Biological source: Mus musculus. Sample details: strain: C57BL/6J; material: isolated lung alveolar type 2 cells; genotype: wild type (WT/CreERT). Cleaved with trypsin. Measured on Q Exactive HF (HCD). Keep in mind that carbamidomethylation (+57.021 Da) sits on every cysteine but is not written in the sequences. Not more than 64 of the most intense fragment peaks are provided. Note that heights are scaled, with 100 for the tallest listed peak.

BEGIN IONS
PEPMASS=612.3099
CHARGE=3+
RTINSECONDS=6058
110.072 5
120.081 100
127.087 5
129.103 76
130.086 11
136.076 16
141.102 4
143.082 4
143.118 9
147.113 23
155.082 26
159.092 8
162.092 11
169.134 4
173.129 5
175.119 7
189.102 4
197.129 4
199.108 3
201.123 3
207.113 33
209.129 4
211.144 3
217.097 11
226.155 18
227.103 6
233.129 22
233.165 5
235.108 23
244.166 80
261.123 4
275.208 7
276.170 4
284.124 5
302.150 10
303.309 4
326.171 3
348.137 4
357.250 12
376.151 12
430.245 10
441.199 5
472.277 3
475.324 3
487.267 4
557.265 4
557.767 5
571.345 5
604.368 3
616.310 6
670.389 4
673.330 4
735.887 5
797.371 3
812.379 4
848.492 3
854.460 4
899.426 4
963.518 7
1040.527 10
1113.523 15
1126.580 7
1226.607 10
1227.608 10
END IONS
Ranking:
  FSMPGFKGEGPEVDIPK: very strong
Modifications: none | Bond coverage: 8 of 16 | From protein: AHNAK nucleoprotein (Ahnak, E9Q616) | Taxon: Mus musculus | Measured neutral mass: 1833.908 Da
What each peak is:
147.113  y1
244.166  y2
357.250  y3
472.277  y4
571.345  y5
854.460  y8
1040.527  y10
235.108  b2
129.103  y1-H2O
130.086  y1-NH3
226.155  y2-H2O
217.097  b2-H2O
348.137  b3-H2O
207.113  a2
127.087  internal PG-CO
155.082  internal PG
199.108  internal PE-CO
211.144  internal IP
227.103  internal PE
276.170  internal FK
284.124  internal EGP
302.150  internal PGF
326.171  internal PEV
430.245  internal PGFK
441.199  internal PEVD
487.267  internal PGFKG
616.310  internal PGFKGE
120.081  imm F